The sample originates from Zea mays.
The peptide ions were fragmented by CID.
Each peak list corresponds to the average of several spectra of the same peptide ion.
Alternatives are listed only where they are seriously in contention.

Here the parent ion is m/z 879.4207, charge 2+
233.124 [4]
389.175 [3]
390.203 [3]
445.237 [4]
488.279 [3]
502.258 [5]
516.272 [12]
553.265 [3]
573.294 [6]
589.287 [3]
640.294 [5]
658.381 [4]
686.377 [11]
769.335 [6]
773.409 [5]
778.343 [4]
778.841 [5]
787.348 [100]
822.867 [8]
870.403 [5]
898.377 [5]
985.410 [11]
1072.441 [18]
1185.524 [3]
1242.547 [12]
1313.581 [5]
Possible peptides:
* LAPYAGLSSEESYQSR (0.99)
Elemental formula: C76H116N20O28 | Calculated monoisotopic mass: 1756.8268 Da | Residues the ladder does not order: P3-Y4, Q14-R16
Fragment annotation: 390.203 = y3, 553.265 = y4, 640.294 = y5, 769.335 = y6, 898.377 = y7, 985.410 = y8, 1072.441 = y9, 1185.524 = y10, 1242.547 = y11, 1313.581 = y12, 787.348 = y14++, 822.867 = y15++, 445.237 = b4, 516.272 = b5, 573.294 = b6, 686.377 = b7, 773.409 = b8, 778.343 = y14-H2O++, 778.841 = y14-NH3++, 488.279 = a5, 658.381 = a7, 870.403 = precursor-H2O++, 389.175 = internal PYAG, 502.258 = internal PYAGL, 589.287 = internal PYAGLS